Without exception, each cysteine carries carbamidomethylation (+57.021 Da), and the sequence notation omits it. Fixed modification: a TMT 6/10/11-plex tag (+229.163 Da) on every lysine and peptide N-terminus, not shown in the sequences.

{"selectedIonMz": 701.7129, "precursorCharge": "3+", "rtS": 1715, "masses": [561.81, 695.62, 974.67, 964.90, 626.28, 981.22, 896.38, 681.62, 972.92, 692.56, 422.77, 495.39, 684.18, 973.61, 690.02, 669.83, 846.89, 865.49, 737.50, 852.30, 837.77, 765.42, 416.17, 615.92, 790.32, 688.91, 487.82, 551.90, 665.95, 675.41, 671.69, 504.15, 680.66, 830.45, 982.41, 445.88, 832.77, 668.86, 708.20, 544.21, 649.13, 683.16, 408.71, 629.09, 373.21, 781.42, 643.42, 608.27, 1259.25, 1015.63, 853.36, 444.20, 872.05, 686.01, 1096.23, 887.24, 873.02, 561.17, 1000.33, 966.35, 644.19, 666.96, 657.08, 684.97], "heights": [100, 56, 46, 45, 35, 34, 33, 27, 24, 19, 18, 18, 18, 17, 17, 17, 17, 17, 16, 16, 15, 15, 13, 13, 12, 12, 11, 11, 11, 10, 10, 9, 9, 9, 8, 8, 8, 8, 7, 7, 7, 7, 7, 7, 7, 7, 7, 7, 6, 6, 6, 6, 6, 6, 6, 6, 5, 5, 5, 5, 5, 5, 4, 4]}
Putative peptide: KQEYDESGPSIVHR
How sure: 0.99
PTMs: only the fixed ones
Calculated mass: 2102.1162 Da
Precursor mass error: +0.3 ppm
Share of listed intensity explained: 49%
Cleavages seen: 10 of 13
Stretches of unproven order: K1-E3, P9-S10
Ion assignments: b3^2 at 422.77, b4^2 at 504.15, b5^2 at 561.81, b6^2 at 626.28, b7^2 at 669.83, prec-H2O^3 at 695.62, y6 at 708.20, y7 at 765.42, b10-H2O^2 at 781.42, b10^2 at 790.32, b11-H2O^2 at 837.77, b11^2 at 846.89, y8 at 852.30, y8 iso1 at 853.36, b12^2 at 896.38, b13^2 at 964.90, y9 at 981.22, y9 iso1 at 982.41, y10 at 1096.23

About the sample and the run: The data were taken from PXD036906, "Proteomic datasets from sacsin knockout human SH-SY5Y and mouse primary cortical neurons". Source species: Mus musculus. The proteins underwent trypsin digestion. Fragmentation | CID. Fragment m/z values are accurate only to about 0.5.